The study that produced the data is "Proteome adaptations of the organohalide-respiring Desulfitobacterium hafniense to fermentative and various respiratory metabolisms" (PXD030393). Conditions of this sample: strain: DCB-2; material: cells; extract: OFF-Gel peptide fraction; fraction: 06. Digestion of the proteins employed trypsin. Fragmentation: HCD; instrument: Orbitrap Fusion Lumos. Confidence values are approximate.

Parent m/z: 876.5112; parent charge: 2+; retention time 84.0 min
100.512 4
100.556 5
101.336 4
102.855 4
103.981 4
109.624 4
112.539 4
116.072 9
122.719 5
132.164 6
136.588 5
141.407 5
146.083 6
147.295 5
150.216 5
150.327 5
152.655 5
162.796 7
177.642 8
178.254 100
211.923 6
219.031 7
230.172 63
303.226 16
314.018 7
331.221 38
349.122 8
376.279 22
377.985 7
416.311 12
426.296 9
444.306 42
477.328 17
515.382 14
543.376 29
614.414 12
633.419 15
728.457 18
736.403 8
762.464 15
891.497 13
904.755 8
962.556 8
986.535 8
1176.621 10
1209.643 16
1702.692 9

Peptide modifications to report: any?
Yes. The peptide carries the following: a TMT 6/10/11-plex tag on the N-terminus, dioxidation on M6 and a TMT 6/10/11-plex tag on K12.

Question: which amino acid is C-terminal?
Lysine (K).

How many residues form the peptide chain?
Number of residues: 12.

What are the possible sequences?
1) (tmt)-TLVANM(diox)VEGVTK(tmt) (prob. 90%)

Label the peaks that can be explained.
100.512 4 none
100.556 5 none
101.336 4 none
102.855 4 none
103.981 4 none
109.624 4 none
112.539 4 none
116.072 9 none
122.719 5 none
132.164 6 none
136.588 5 none
141.407 5 none
146.083 6 none
147.295 5 none
150.216 5 none
150.327 5 none
152.655 5 none
162.796 7 none
177.642 8 none
178.254 100 none
211.923 6 none
219.031 7 none
230.172 63 intact tag
303.226 16 a(1)
314.018 7 none
331.221 38 b(1)
349.122 8 ANM(diox) internal
376.279 22 y(1)
377.985 7 none
416.311 12 a(2)
426.296 9 b(2)-H2O
444.306 42 b(2)
477.328 17 y(2)
515.382 14 a(3)
543.376 29 b(3)
614.414 12 b(4)
633.419 15 y(4)
728.457 18 b(5)
736.403 8 none
762.464 15 y(5)
891.497 13 b(6)
904.755 8 none
962.556 8 none
986.535 8 none
1176.621 10 b(9)
1209.643 16 y(9)
1702.692 9 none